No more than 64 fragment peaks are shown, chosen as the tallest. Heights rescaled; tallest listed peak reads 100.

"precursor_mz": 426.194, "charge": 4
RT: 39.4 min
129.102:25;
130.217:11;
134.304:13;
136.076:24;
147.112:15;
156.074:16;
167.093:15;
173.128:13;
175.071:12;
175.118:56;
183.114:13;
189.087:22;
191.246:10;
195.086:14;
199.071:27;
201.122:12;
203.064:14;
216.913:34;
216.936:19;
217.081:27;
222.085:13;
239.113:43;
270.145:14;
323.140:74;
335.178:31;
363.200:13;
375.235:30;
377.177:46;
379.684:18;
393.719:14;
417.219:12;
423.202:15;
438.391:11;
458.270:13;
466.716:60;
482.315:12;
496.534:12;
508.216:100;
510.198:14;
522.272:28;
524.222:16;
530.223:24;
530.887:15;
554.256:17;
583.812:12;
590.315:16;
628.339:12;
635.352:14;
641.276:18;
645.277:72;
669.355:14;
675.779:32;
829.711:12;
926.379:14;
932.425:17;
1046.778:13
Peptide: LTHSDSESSLHMSDR - 99%
Cleavages seen: 12 of 14 | Protein match: Stromal interaction molecule 1 (Stim1, P70302) | Position in protein: 516-530 | Protein's organism: Mus musculus | Specificity: one end was not made by the enzyme | Order not fixed by the main ion series: S4-D5, S13-D14
Identified fragments: 508.216 y4, 323.140 y5++, 645.277 y5, 466.716 y8++, 175.118 y1, 377.177 y3, 239.113 int TH, 675.779 y12++, 217.081 int SE, 199.071 int SE-H2O, 530.223 y14+++, 189.087 y3++, 379.684 y6++, 641.276 b6, 554.256 b5, 932.425 y8, 423.202 y7++, 926.379 b9-H2O, 203.064 int SD, 183.114 int SL-H2O, 173.128 int SL-CO, 496.534 y13+++, 201.122 int SL, 175.071 int SS

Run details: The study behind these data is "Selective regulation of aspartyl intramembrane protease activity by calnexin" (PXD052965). Organism of origin: Mus musculus. Sample details: material: testis; treatment: immunoprecipitation with anti-SPPL2c beads; extract: 0.5% DDM lysate, on-bead tryptic digest. The protease used was trypsin. The instrument used was Q Exactive HF.